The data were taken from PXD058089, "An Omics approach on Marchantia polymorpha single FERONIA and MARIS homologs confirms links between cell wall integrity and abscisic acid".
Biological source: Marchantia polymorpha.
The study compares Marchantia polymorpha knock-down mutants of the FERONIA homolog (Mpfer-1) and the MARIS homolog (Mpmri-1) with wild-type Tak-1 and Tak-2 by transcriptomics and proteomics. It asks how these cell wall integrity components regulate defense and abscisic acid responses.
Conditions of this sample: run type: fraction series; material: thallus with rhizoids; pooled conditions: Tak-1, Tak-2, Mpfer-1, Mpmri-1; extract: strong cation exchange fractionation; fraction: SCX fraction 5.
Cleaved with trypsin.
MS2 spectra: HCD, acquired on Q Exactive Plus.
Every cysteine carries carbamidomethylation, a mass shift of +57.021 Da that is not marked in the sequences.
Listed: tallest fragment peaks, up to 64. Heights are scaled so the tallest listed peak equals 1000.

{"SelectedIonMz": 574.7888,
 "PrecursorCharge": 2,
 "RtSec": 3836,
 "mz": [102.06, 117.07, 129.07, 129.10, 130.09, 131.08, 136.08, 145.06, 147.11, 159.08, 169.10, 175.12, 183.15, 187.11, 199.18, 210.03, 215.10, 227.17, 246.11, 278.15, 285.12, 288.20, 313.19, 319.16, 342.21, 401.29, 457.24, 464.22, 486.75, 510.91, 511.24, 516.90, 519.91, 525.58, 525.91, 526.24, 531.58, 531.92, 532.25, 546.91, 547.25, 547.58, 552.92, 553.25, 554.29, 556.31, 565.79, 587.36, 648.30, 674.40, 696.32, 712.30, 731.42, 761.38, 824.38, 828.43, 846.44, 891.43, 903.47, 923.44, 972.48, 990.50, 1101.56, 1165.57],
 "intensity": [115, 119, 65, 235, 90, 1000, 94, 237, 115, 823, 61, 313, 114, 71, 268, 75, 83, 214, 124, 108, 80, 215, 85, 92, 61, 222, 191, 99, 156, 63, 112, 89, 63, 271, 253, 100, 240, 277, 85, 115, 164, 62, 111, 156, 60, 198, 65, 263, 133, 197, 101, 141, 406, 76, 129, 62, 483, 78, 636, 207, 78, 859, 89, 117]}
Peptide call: SASGN(deam)GSWIIR, 0.99
Calculated monoisotopic mass: 1147.5622 Da | Precursor error: +0.7 ppm | Species: Marchantia polymorpha | Precursor neutral mass: 1147.563 Da | Order not fixed by the main ion series: S1-A2
Peak annotations: internal-SG-CO at 117.07, a2 at 131.08, internal-SG at 145.06, b2 at 159.08, y1 at 175.12, internal-II-CO at 199.18, internal-II at 227.17, b3 at 246.11, b4-H2O at 285.12, y2 at 288.20, y3 at 401.29, y9-H2O^2+ at 486.75, p-H2O^2+ at 565.79, y4 at 587.36, y5 at 674.40, y6 at 731.42, y7-H2O at 828.43, y7 at 846.44, y8 at 903.47, y9-H2O at 972.48, y9 at 990.50